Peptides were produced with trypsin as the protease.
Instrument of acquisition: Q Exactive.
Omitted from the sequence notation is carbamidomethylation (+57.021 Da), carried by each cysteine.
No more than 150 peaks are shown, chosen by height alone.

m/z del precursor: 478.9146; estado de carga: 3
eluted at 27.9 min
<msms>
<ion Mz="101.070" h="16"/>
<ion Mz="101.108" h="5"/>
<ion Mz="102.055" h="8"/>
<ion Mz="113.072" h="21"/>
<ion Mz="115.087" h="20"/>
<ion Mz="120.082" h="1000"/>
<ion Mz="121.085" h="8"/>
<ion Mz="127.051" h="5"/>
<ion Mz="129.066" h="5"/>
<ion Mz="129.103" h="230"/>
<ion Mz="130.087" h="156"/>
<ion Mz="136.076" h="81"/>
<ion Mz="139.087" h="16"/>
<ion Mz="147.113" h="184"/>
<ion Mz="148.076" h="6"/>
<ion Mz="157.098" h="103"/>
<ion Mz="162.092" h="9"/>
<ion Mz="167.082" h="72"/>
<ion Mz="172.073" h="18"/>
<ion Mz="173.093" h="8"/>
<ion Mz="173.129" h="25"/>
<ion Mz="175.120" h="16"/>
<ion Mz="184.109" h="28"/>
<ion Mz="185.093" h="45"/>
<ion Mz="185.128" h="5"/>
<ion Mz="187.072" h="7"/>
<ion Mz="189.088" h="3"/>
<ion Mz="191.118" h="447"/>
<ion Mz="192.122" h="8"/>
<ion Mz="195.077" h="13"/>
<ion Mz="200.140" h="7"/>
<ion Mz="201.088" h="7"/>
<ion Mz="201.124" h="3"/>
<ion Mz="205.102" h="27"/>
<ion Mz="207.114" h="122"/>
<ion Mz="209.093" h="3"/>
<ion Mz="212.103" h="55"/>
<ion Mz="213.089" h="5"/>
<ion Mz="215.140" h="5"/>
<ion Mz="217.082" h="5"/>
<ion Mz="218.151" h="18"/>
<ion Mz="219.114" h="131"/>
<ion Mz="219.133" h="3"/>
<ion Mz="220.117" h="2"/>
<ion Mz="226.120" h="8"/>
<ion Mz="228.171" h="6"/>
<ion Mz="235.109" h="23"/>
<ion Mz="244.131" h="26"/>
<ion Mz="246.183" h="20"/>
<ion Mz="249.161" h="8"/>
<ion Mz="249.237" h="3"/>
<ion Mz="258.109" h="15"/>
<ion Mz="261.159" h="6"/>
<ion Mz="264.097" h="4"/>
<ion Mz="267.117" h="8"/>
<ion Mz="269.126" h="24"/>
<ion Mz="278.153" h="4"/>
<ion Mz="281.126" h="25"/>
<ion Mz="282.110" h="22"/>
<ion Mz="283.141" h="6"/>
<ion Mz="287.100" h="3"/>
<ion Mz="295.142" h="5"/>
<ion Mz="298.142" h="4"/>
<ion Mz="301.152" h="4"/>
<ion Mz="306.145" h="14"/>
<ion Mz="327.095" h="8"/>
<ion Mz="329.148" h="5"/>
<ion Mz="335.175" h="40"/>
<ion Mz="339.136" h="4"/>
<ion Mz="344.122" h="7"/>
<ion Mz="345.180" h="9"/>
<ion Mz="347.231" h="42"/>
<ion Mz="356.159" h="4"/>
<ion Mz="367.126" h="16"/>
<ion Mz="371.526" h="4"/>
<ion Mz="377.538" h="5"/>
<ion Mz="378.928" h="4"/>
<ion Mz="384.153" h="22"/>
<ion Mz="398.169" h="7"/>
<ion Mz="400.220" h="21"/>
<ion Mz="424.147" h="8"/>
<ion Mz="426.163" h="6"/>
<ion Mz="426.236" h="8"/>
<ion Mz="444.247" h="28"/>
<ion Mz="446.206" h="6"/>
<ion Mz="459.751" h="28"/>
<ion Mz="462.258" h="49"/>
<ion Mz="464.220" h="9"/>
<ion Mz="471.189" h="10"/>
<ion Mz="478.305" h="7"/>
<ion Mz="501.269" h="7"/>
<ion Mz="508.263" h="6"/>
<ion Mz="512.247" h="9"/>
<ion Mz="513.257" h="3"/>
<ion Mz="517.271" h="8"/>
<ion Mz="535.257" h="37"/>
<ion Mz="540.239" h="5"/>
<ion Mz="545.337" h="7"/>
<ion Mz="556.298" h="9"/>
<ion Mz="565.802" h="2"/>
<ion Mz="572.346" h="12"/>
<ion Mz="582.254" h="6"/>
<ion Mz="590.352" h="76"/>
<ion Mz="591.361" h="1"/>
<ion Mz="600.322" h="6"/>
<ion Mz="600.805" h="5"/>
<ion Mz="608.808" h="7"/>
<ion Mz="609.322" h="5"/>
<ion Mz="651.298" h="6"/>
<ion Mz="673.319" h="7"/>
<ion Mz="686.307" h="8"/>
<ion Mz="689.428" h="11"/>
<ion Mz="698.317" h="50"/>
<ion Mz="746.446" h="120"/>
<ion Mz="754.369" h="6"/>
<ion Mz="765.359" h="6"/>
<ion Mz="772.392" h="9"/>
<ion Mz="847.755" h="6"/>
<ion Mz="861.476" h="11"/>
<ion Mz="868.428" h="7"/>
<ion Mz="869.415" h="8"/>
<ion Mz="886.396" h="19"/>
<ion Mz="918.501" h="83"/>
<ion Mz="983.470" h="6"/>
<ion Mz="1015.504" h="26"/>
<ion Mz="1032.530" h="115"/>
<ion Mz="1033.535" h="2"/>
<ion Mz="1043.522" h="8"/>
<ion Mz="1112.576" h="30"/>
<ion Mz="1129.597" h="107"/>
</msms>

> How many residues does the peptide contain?
14 amino acid residues.

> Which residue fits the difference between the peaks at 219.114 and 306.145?
gap=87.031; residue=serine (S); residue mass=87.032

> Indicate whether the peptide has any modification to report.
Modifications to report: none.

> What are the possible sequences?
AFSPNGDGVKDTVK
Confidence in the match: very strong, 99%

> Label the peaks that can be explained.
imm. F 120.082; a2 191.118; y1-H2O 129.103; y1 147.113; y1-NH3 130.087; b2 219.114; internal FS-CO 207.114; y7 746.446; y10 1032.530; y11 1129.597; internal GV 157.098; y9 918.501; y5 590.352; internal SP-H2O 167.082; internal PN 212.103; y4 462.258; internal SP 185.093; y3 347.231; y11-NH3 1112.576; y4-H2O 444.247; internal PN-CO 184.109; y9²⁺ 459.751; y10-NH3 1015.504; internal KD 244.131; internal TV-CO 173.129; internal PNG 269.126; internal FS 235.109; internal PNGD 384.153; internal DGVK 400.220; y2 246.183; internal NG 172.073; b3 306.145; y5-H2O 572.346; y6 689.428; y8 861.476; internal KDT 345.180; y11-H2O²⁺ 556.298; imm. F M+1 121.085; a2 M+1 192.122; internal NGDG 344.122; y12²⁺ 608.808; internal FSPN 446.206; y10-NH3²⁺ 508.263; y2-H2O 228.171; internal GDGV 329.148; imm. K 101.108; internal DT 217.082; a3 278.153; internal SPNG 356.159; internal NGD 287.100; internal TV 201.124; internal DT-CO 189.088; y10 M+1 1033.535; b2 M+1 220.117; y5 M+1 591.361
Further peaks fit a co-eluting peptide: AGMYAEGMK, charge 2, m/z 479.21; its peaks: b2 129.066; y3 335.175; y4 464.220; y5 535.257; y6 698.317